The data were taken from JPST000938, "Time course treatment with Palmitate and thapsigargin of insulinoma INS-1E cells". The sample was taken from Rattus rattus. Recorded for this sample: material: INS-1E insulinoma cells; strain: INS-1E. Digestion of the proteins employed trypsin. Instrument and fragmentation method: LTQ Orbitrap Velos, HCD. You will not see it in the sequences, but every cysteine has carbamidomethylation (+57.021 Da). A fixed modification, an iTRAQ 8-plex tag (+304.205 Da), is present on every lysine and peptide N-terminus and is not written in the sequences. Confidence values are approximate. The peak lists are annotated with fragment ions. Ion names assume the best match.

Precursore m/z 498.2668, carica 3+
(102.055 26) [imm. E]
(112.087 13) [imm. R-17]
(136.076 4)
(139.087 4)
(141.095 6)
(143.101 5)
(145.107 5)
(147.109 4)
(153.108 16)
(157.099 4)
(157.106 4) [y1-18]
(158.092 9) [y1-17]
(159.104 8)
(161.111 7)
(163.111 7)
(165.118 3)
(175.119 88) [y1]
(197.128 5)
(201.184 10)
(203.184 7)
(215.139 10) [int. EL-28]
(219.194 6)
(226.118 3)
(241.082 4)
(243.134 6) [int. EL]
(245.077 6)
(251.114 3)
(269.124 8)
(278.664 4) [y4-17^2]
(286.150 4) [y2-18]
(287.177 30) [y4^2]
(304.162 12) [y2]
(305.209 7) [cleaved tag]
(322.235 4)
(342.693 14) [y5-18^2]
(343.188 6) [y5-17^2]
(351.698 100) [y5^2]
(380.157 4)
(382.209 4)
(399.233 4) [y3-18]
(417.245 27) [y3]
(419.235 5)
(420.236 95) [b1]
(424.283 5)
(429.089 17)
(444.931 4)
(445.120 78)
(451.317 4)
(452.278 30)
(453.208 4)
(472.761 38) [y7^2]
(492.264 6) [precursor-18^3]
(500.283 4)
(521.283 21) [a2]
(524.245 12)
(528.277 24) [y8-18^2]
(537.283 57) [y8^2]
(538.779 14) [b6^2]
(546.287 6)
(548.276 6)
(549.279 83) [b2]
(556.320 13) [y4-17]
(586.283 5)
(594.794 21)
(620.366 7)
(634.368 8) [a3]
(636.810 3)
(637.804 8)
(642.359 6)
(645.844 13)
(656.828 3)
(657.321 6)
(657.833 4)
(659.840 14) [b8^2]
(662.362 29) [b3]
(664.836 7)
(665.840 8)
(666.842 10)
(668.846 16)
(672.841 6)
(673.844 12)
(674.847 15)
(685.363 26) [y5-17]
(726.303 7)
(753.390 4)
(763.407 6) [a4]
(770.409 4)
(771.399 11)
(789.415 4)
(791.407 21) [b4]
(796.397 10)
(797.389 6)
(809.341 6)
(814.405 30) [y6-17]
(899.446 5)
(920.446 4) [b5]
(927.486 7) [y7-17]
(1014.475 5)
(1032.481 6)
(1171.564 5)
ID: DELEERLER
Confidence in the match: 99%
Theoretical neutral mass: 1491.7836 Da | Intensity explained: 61% | Bond coverage: 8 of 8 | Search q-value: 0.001